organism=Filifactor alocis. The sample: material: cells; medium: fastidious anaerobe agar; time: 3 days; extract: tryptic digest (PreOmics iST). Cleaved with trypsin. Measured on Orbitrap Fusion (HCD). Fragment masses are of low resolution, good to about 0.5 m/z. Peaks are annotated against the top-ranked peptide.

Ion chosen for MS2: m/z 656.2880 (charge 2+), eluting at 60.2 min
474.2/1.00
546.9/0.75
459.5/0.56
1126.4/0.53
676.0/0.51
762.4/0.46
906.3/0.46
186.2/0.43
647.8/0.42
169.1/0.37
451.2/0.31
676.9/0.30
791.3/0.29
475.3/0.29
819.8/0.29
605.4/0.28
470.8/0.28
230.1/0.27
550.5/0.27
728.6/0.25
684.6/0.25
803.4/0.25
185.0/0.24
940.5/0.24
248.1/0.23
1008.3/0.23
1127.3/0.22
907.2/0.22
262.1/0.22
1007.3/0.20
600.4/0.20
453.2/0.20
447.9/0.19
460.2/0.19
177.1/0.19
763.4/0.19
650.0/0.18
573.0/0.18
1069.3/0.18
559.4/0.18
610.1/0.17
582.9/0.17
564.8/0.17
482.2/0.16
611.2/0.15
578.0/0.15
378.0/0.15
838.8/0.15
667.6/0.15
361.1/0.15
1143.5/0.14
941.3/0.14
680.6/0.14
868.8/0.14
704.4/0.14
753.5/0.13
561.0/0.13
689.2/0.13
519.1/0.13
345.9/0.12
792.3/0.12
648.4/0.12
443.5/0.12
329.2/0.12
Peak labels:
y2 +TK	248.1
y4 +PE	474.2
y5 +M	605.4
y6 +W	791.3
y7 +D	906.3
y8 +Y	1069.3
y9 +G	1126.4
b2 +GQ	186.2
y2-H2O	230.1
b2-NH3	169.1
b6-H2O	689.2
y4 13C	475.3
y6 13C	792.3
y7 13C	907.2
y9 13C	1127.3
Best match: GQGYDWMPETK - 99%
Molecular formula: C58H82N14O19S; Calculated monoisotopic mass: 1310.5601 Da; Cleavages seen: 7 of 10; Organism: Filifactor alocis; Observed mass: 1310.561 Da